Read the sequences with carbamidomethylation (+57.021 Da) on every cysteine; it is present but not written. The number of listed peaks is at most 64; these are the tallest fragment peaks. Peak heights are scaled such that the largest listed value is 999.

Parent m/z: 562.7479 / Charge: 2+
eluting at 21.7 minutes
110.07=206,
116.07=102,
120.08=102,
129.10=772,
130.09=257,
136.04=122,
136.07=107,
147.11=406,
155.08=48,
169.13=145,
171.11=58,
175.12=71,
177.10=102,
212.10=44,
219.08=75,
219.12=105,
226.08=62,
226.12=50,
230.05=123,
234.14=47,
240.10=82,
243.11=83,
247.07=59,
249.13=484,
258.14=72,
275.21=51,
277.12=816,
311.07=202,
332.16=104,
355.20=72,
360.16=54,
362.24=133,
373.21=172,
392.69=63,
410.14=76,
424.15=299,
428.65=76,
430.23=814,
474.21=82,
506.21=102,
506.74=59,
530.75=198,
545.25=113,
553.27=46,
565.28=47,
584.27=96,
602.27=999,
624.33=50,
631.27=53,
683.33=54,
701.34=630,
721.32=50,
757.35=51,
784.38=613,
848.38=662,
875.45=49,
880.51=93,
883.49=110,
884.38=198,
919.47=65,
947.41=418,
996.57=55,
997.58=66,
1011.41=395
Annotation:
m/z 147.11: y1
m/z 373.21: y3
m/z 430.23: y4
m/z 545.25: y5
m/z 602.27: y6
m/z 701.34: y7
m/z 848.38: y8
m/z 1011.41: y9
m/z 506.21: y9²⁺
m/z 277.12: b2
m/z 424.15: b3
m/z 129.10: y1-H2O
m/z 130.09: y1-NH3
m/z 258.14: y2-H2O
m/z 355.20: y3-H2O
m/z 584.27: y6-H2O
m/z 683.33: y7-H2O
m/z 784.38: y8-CH4SO
m/z 947.41: y9-CH4SO
m/z 474.21: y9-CH4SO²⁺
m/z 360.16: b3-CH4SO
m/z 631.27: b6-CH4SO
m/z 249.13: a2
m/z 530.75: p-CH4SO²⁺
m/z 155.08: int(GP)
m/z 311.07: int(M[+31.9898]M[+15.9949])
m/z 410.14: int(M[+31.9898]M[+15.9949]V)
Assignment: LM[+31.9898]M[+15.9949]VGDGPEK
Est. probability: 90%
Could also be: none
PTMs: dioxidation on M2 and oxidation on M3
Chemical formula: C45H77N11O18S2
Explained intensity: 74%
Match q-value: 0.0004
Protein match: Candidate alpha-glycosyltransferase Glycosyltransferase family 4 (Fjoh_4580, A5FB42)
Location: 232-241
Observed mass: 1123.481 Da
Residues whose order the peaks leave open: P8-E9

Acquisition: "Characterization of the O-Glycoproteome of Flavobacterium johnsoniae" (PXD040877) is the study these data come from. Source species: Flavobacterium johnsoniae UW101. Conditions of this sample: strain: UW101; material: soluble fraction; extract: SDS-PAGE gel bands, trypsin digest. The proteins had been digested by trypsin. Which instrument? Orbitrap Fusion Lumos.